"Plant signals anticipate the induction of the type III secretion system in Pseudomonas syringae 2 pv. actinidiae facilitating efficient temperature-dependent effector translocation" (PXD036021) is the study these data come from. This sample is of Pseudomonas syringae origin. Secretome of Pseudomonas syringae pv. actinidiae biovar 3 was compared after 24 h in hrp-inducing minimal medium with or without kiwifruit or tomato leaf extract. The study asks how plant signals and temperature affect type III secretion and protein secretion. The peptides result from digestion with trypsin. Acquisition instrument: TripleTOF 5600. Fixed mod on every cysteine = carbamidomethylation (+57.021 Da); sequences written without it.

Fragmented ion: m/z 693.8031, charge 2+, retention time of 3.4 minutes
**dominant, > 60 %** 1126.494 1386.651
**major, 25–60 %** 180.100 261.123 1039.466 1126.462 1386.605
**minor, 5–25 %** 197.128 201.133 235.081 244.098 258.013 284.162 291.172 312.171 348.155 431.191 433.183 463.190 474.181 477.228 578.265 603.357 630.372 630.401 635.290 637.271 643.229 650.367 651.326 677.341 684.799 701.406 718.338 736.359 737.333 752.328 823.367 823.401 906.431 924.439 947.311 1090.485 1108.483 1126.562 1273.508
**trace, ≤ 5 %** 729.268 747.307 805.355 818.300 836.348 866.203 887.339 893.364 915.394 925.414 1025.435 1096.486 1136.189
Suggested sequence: LM[Oxidation]SDTSTGTDASGK, probability 99%
Molecular formula: C53H91N15O26S
Precursor mass error: -4.6 ppm
Matched intensity: 44%
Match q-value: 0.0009
Protein match: Flagellar hook-associated protein 2 (fliD, A0AAW4DSK9)
Species: Pseudomonas syringae
Residues the ladder does not order: G8-T9, S12-K14
Labelled peaks: y3 291.17; y5 477.23; y7 635.29; y8 736.36; y9 823.37; y10 924.44; y11 1039.47; y12 1126.49; y13 1273.51; y13^2 637.27; b2 261.12; b3 348.16; b4 463.19; b7 752.33; b10 1025.44; y8-18 718.34; y9-18 805.36; y10-18 906.43; y12-18 1108.48; b2-64 197.13; b3-64 284.16; prec-18^2 684.80